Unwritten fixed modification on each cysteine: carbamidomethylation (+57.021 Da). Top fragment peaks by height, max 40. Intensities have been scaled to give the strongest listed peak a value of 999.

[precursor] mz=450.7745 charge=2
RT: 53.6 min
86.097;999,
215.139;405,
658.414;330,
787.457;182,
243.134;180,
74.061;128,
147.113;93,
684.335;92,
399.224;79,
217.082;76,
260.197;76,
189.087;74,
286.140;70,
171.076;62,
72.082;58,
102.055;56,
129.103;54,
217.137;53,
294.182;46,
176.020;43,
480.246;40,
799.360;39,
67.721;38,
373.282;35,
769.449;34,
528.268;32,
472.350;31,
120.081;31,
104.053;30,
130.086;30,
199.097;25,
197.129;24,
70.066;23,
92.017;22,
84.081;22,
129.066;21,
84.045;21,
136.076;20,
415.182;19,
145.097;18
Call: LEGEVIIK 0.99
Modified residues: none
Elemental formula: C41H73N9O13
Precursor mass error: +1.8 ppm
Bonds covered: 6 of 7
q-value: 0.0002
Stretches of unproven order: G3-E4
Annotated peaks: immonium V 72.082, immonium E-H2O 84.045, immonium K-NH3 84.081, immonium L/I 86.097, immonium E 102.055, y1-H2O 129.103, y1-NH3 130.086, y1 147.113, a2 215.139, b2 243.134, y2 260.197, GEV internal 286.140, y3 373.282, GEVI internal 399.224, EGEV internal 415.182, y4 472.350, b5 528.268, y6 658.414, y7-H2O 769.449, y7 787.457

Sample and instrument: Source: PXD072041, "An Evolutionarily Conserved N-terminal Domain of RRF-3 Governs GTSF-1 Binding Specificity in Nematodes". Species in the dataset: Caenorhabditis briggsae and Pristionchus pacificus. Sample details: material: whole animals (gravid adults); genotype: wild type; treatment: IgG control (rabbit IgG); time: adult; extract: immunoprecipitation. Protein cleavage by trypsin. Spectra were acquired by HCD fragmentation; the instrument was Q Exactive Plus.